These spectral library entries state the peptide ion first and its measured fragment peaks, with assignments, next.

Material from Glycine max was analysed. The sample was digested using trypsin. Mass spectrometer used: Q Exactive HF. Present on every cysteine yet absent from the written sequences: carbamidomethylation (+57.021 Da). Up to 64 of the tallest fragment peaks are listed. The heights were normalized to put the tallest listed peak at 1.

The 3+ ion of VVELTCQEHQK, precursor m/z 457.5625
101.072 0.061 "imm Q"
102.055 0.131 "imm E"
110.072 0.178 "imm H"
119.082 0.072
129.066 0.048
129.102 0.167 "y1-H2O"
130.086 0.105 "y1-NH3"
133.043 0.107 "imm C(cam)"
136.076 0.104
147.112 0.129 "y1"
157.097 0.103
171.149 1.000 "a2"
175.119 0.079
183.113 0.042
185.092 0.065
187.144 0.056 "internal-LT-CO"
197.128 0.194 "internal-LT-H2O"
199.144 0.234 "b2"
199.180 0.111
200.140 0.054
201.123 0.264 "internal-VE-CO"
215.139 0.650 "internal-LT"
225.123 0.096 "internal-EL-H2O"
227.174 0.055
229.118 0.248 "internal-VE"
232.140 0.127
242.113 0.048
243.133 0.115 "internal-EL"
249.100 0.048 "internal-EH-H2O"
257.160 0.110 "y2-H2O"
258.145 0.182 "y2-NH3"
262.085 0.080 "internal-TC"
266.124 0.077 "internal-HQ"
267.107 0.030 "internal-EH"
275.171 0.131 "y2"
289.096 0.065 "internal-CQ"
326.170 0.087
377.187 0.057
395.165 0.057 "internal-QEH"
412.230 0.203 "y3"
413.227 0.038
414.189 0.059
415.183 0.068 "y6(2+)"
465.708 0.146 "y7(2+)"
487.260 0.057
510.229 0.072
522.250 0.068 "y8(2+)"
541.271 0.069 "y4"
555.192 0.052
577.762 0.079 "y9-H2O(2+)"
588.307 0.060
651.315 0.047 "y5-H2O"
652.305 0.085 "y5-NH3"
656.242 0.064
669.331 0.103 "y5"
673.278 0.080
689.356 0.195
730.310 0.208
784.304 0.028
812.334 0.054 "y6-NH3"
829.360 0.205 "y6"
913.375 0.052 "y7-NH3"
930.408 0.286 "y7"
1043.490 0.090 "y8"
Est. probability: 0.99